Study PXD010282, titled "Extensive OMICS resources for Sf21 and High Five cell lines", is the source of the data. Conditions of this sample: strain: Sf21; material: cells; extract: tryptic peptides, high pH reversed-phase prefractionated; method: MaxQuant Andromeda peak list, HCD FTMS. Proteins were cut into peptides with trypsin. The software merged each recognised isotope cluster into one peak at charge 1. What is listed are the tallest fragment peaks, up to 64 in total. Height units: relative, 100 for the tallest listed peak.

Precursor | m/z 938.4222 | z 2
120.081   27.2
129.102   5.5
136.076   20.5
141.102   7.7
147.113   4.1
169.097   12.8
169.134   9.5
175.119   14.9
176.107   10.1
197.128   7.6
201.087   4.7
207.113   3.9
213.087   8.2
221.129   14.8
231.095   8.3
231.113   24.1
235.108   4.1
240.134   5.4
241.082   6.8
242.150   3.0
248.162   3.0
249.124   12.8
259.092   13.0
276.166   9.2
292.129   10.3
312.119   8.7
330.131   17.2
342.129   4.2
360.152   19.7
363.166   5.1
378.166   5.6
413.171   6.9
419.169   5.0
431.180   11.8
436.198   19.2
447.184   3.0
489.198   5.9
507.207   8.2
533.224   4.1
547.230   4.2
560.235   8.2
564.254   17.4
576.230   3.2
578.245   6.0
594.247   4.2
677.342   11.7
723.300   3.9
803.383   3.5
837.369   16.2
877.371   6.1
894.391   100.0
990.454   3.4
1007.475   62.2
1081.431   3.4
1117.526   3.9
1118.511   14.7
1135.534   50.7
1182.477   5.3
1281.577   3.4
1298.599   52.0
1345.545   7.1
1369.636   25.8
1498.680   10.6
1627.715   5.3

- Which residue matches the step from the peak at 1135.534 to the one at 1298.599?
  A residue mass of 163.063, that of tyrosine (Y), matches the observed gap of 163.065.

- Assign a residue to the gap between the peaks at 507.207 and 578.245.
  Peak-to-peak difference 71.038; matches alanine (A), residue mass 71.037.

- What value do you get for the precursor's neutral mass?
  Multiplying (m/z − 1.00728) by 2 gives a neutral mass of 1874.830 Da.

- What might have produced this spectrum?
  FTEEAYQLGC[Carbamidomethyl]LQC[Carbamidomethyl]TR
Est. probability: 99%

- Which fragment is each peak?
  175.119 = y1+, 276.166 = y2+, 436.198 = y3+, 564.254 = y4+, 677.342 = y5+, 837.369 = y6+, 894.391 = y7+, 1007.475 = y8+, 1135.534 = y9+, 1298.599 = y10+, 1369.636 = y11+, 1498.680 = y12+, 1627.715 = y13+, 249.124 = b2+, 378.166 = b3+, 507.207 = b4+, 578.245 = b5+, 419.169 = y3-NH3+, 547.230 = y4-NH3+, 877.371 = y7-NH3+, 990.454 = y8-NH3+, 1117.526 = y9-H2O+, 1118.511 = y9-NH3+, 1281.577 = y10-NH3+, 231.113 = b2-H2O+, 360.152 = b3-H2O+, 489.198 = b4-H2O+, 560.235 = b5-H2O+, 723.300 = b6-H2O+, 1182.477 = b10-NH3+, 221.129 = a2+, 201.087 = int EA, 207.113 = int AY-CO, 213.087 = int TE-H2O, 231.095 = int TE, 235.108 = int AY, 241.082 = int EE-H2O, 242.150 = int QL, 259.092 = int EE, 292.129 = int YQ, 312.119 = int EEA-H2O, 330.131 = int EEA, 363.166 = int AYQ, 431.180 = int TEEA, 120.081 = imm. F, 136.076 = imm. Y

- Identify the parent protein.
  WW domain-containing adapter protein with coiled-coil homolog isoform X1 (LOC118269662, A0A9R0D5J8, Spodoptera frugiperda), residues 457 to 471 (shared; other genes: 2).